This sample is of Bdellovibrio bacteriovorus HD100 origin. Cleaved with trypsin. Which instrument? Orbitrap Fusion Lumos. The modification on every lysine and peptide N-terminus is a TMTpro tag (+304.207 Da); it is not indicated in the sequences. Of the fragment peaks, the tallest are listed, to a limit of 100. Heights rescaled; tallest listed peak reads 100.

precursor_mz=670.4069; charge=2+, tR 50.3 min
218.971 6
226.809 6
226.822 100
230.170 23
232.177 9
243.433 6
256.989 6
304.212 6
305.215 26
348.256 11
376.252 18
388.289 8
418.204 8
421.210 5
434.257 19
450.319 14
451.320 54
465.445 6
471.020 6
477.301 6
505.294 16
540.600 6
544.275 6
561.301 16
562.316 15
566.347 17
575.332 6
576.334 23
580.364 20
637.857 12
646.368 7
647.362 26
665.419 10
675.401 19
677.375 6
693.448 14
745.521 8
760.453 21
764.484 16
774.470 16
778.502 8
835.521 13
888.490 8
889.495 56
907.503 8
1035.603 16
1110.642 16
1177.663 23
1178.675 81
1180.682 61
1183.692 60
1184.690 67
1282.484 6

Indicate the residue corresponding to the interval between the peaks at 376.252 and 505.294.
gap=129.042; residue=glutamate (E); residue mass=129.043

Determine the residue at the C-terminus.
Residue: lysine (K).

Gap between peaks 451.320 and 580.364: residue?
With a residue mass of 129.043, glutamate (E) matches the gap of 129.044.

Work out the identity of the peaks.
m/z 451.320: y1
m/z 580.364: y2
m/z 693.448: y3
m/z 764.484: y4
m/z 835.521: y5
m/z 376.252: b1
m/z 505.294: b2
m/z 576.334: b3
m/z 760.453: b5
m/z 889.495: b6
m/z 348.256: a1
m/z 477.301: a2
m/z 305.215: cleaved tag

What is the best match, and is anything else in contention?
1. AEAALEK	0.99

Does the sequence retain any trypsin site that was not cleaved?
None.